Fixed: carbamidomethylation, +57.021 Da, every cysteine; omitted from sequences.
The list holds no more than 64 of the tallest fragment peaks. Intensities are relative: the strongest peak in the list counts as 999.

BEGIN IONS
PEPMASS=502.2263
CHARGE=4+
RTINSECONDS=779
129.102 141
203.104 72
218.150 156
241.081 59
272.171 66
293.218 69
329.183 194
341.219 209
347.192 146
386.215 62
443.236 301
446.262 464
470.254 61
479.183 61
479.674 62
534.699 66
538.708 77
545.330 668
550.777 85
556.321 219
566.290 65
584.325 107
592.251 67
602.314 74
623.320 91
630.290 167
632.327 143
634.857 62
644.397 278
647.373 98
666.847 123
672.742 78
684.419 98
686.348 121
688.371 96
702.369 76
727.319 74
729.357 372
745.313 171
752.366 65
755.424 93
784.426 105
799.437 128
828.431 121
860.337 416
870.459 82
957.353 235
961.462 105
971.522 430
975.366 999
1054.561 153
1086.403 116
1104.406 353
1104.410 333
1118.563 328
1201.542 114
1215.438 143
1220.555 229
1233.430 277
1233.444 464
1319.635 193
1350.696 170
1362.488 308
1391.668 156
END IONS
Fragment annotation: 129.102 = y1-H2O, 218.150 = y2, 329.183 = y3-H2O, 347.192 = y3, 443.236 = y8-NH3^2+, 446.262 = y4, 479.183 = b8-H2O^2+, 479.674 = b8-NH3^2+, 545.330 = y5, 630.290 = b5, 644.397 = y6, 672.742 = b11-H2O^2+, 745.313 = b6, 755.424 = y7-H2O, 860.337 = b7, 957.353 = b8-H2O, 975.366 = b8, 1086.403 = b9-H2O, 1104.406 = b9, 1215.438 = b10-H2O, 1233.444 = b10, 1362.488 = b11
Putative peptide: KRDDDDDDEEEVVVEAK
ID confidence: secure, 99%
Mods: none; Calculated monoisotopic mass: 2004.8760 Da; Error: +0.1 ppm; Explained intensity: 51%; Backbone bonds with an ion: 11 of 16; Organism: Chlamydomonas reinhardtii; Observed mass: 2004.876 Da

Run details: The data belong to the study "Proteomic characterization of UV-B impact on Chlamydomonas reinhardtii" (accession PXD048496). Sampled organism(s): Chlamydomonas reinhardtii. Recorded for this sample: material: cells, membrane-enriched pellet; treatment: UV-B; time: 16 h; medium: High Salt Medium. enzyme=trypsin. Recorded on Q Exactive HF.